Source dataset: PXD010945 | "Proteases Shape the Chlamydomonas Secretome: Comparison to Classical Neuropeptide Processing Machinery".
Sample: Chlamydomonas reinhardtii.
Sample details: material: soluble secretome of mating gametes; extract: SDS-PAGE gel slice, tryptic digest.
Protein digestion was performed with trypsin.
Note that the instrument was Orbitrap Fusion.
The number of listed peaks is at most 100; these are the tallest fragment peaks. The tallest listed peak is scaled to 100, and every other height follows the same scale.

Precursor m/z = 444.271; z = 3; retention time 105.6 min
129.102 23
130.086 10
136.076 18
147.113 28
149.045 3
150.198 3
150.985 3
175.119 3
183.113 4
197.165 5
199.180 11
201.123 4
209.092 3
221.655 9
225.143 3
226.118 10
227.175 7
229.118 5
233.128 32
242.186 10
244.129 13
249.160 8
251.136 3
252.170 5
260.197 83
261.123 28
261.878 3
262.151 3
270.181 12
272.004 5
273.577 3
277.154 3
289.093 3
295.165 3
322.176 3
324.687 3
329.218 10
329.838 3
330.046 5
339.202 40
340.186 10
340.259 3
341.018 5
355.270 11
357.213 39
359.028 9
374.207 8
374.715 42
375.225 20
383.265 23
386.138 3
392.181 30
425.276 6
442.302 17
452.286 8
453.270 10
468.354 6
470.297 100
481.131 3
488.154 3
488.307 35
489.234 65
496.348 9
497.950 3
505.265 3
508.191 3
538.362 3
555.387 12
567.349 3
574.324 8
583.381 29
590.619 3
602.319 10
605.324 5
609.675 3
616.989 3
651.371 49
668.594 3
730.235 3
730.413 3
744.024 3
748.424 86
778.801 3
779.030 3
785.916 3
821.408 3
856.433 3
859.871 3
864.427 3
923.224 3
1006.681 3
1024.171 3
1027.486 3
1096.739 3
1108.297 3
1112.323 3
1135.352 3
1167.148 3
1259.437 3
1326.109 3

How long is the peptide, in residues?
A total of 11 residues.

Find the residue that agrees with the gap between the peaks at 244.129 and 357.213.
For a gap of 113.084, the match is leucine or isoleucine (L/I), with residue mass 113.084.

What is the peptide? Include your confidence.
1. DKLILPYLDLK	0.99

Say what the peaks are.
129.102 [y1-H2O+], 130.086 [y1-NH3+], 136.076 [immonium Y], 147.113 [y1+], 199.180 [int LI-CO], 201.123 [int LD-CO], 226.118 [b2-H2O+], 227.175 [int LI], 229.118 [int LD], 233.128 [int PY-CO], 242.186 [y2-H2O+], 244.129 [b2+], 249.160 [int YL-CO], 260.197 [y2+], 261.123 [int PY], 277.154 [int YL], 329.218 [a3+], 339.202 [b3-H2O+], 340.186 [b3-NH3+], 340.259 [int LIL], 355.270 [int KLI], 357.213 [b3+], 374.207 [int LPY], 374.715 [y6++], 375.225 [y3+], 392.181 [int YLD], 442.302 [a4+], 452.286 [b4-H2O+], 453.270 [b4-NH3+], 468.354 [int KLIL], 470.297 [b4+], 488.307 [y4+], 489.234 [int PYLD], 505.265 [int YLDL], 555.387 [a5+], 583.381 [b5+], 602.319 [int PYLDL], 651.371 [y5+], 730.413 [y6-H2O+], 748.424 [y6+]

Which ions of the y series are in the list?
y1, y2, y3, y4, y5 and y6.

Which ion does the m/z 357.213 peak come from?
It is b3+ at m/z 357.213: the first 3 residues (DKL), charge 1+.